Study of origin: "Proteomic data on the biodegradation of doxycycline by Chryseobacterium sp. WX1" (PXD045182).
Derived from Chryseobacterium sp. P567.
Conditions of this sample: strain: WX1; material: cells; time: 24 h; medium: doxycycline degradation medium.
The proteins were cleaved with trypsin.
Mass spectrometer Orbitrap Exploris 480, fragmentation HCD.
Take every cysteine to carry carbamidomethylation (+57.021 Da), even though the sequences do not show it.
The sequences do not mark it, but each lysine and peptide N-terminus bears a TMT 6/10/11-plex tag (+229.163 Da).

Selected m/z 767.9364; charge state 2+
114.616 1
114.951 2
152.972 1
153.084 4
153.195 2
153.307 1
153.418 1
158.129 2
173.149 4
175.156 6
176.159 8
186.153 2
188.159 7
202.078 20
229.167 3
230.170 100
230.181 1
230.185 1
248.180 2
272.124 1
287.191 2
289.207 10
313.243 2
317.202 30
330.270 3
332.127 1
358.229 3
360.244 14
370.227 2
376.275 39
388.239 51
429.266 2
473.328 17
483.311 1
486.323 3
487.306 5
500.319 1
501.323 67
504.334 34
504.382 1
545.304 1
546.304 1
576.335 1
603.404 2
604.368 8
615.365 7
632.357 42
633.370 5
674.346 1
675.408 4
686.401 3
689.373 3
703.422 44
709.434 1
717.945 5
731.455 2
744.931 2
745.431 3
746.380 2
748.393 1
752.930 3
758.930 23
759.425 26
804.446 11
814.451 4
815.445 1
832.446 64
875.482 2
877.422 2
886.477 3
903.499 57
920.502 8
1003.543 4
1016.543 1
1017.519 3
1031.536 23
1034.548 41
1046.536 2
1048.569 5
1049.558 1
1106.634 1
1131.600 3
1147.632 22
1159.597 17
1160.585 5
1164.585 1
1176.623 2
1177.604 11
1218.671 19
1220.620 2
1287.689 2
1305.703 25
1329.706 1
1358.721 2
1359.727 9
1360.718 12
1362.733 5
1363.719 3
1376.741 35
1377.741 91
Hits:
* SALMAEAQQK [0.99]
Chemical formula: C60[13C]8H117N15[15N]2O20S; Calculated mass: 1533.8591 Da; Bond coverage: 7 of 9; Protein match: Tetratricopeptide repeat protein (EU348_01945, A0A411DI06); Residues: 365-374; Measured neutral mass: 1533.858 Da; Residues whose order the peaks leave open: A5-E6, A7-Q8
Peak labels: 230.170 = intact tag | 272.124 = AEA internal | 289.207 = a1 | 317.202 = b1 | 332.127 = MAE internal | 360.244 = a2 | 370.227 = b2-H2O | 376.275 = y1 | 388.239 = b2 | 473.328 = a3 | 483.311 = b3-H2O | 486.323 = y2-H2O | 487.306 = y2-NH3 | 501.323 = b3 | 504.334 = y2 | 604.368 = a4 | 615.365 = y3-NH3 | 632.357 = b4 | 686.401 = y4-NH3 | 758.930 = parent-H2O^2 | 759.425 = parent-NH3^2 | 804.446 = a6 | 815.445 = y5-NH3 | 832.446 = b6 | 886.477 = y6-NH3 | 1003.543 = a8 | 1016.543 = y7-H2O | 1017.519 = y7-NH3 | 1031.536 = b8 | 1034.548 = y7 | 1131.600 = a9 | 1147.632 = y8 | 1159.597 = b9 | 1218.671 = y9